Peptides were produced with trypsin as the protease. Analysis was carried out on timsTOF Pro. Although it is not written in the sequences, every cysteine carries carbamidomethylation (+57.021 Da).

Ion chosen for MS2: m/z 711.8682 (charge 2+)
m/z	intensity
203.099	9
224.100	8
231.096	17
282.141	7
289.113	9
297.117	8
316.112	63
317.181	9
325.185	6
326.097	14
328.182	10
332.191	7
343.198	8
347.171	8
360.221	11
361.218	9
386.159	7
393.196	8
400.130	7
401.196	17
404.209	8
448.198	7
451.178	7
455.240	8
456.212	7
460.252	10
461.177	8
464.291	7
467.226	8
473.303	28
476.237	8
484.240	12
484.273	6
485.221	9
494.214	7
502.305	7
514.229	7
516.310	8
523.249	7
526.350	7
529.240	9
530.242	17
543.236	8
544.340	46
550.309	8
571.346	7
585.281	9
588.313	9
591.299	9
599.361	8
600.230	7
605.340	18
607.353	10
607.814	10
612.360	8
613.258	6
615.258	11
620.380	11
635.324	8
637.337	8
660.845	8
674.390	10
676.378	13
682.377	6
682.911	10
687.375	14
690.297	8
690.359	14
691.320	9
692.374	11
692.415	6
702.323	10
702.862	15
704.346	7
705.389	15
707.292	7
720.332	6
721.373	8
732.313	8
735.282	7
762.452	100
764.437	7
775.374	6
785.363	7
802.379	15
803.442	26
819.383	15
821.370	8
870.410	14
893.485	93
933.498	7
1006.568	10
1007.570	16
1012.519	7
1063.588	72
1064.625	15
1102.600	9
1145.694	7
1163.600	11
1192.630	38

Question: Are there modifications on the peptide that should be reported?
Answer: No, nothing to report.

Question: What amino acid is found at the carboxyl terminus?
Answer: It is lysine (K).

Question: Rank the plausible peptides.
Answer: TEEGLMAFALVNK (confidence 99%)

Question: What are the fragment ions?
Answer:
a2: 203.099
b2: 231.096
EEG internal: 316.112
FAL internal: 332.191
y3-NH3: 343.198
y3: 360.221
y4: 473.303
b5: 530.242
y5: 544.340
p-H2O++: 702.862
b7: 732.313
y7: 762.452
y8: 893.485
y9: 1006.568
y10: 1063.588
y11: 1192.630

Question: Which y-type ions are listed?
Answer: y3, y4, y5, y7, y8, y9, y10 and y11.

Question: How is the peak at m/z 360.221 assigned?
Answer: Identity of m/z 360.221: y3 - the last 3 residues (VNK), charge 1+.

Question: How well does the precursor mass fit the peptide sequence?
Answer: By calculation the m/z is 711.8685, which means an error of -0.4 ppm.

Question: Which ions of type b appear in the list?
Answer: b2, b5 and b7.